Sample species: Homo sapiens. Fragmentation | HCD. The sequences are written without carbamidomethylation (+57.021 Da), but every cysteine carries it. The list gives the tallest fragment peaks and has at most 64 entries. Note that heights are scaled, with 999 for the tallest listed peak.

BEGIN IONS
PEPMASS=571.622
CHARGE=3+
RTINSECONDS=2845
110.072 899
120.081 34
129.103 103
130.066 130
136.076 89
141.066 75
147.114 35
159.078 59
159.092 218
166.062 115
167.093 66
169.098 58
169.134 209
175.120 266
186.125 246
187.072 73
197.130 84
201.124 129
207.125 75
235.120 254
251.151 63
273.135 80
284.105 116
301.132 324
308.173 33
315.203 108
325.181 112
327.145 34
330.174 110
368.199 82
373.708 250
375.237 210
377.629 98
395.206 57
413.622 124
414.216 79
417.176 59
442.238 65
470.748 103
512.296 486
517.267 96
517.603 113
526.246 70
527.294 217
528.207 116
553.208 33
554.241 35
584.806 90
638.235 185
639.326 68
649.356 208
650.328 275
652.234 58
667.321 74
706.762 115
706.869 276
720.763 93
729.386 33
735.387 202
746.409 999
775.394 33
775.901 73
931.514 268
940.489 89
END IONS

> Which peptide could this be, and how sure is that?
YHLMDLGHPHHSIR
ID confidence: very high
Next best: none found

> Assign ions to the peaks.
  110.072 imm H
  136.076 imm Y
  175.120 y1
  201.124 int SI
  207.125 int HP-28
  235.120 int HP
  251.151 int HL
  273.135 b4(2+)
  301.132 b2
  308.173 int LGH
  325.181 y5(2+)
  373.708 y6(2+)
  375.237 y3
  414.216 b3
  442.238 y7(2+)
  470.748 y8(2+)
  512.296 y4
  517.267 y13(3+)
  517.603 y13(3+) 13C
  527.294 y9(2+)
  584.806 y10(2+)
  649.356 y5
  650.328 y11(2+)
  706.869 y12(2+)
  729.386 y6-17
  746.409 y6
  775.394 y13(2+)
  940.489 y8